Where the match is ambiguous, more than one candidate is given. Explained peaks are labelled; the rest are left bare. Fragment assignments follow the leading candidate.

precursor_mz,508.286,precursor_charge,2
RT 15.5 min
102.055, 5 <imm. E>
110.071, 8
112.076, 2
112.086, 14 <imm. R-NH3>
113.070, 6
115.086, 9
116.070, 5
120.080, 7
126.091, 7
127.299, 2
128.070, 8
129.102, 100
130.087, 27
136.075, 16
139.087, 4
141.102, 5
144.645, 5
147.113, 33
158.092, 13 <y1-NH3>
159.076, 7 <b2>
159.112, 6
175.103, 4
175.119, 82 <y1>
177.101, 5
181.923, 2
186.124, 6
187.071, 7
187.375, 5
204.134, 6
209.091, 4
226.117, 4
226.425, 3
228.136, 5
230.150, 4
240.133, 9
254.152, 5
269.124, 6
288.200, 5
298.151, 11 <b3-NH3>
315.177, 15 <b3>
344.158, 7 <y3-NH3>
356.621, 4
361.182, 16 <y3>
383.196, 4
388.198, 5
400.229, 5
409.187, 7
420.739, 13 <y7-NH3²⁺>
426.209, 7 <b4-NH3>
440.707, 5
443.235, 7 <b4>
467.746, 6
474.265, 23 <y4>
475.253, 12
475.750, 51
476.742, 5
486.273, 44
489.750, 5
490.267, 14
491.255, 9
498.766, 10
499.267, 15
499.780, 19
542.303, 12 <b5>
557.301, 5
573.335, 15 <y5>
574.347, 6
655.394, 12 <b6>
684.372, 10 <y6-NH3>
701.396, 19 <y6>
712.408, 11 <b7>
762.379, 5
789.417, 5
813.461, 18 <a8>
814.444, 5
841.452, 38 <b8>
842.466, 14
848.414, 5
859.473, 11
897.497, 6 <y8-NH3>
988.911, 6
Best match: TGRQVLGER
Chance of being right: 0.99
PTMs: none
Cleavages seen: 7 of 8
Neutral mass: 1014.557 Da
Residues whose order the peaks leave open: T1-G2

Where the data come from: Sample details: run type: standard. Fragmentation method: HCD. The sample consists of synthetic peptides.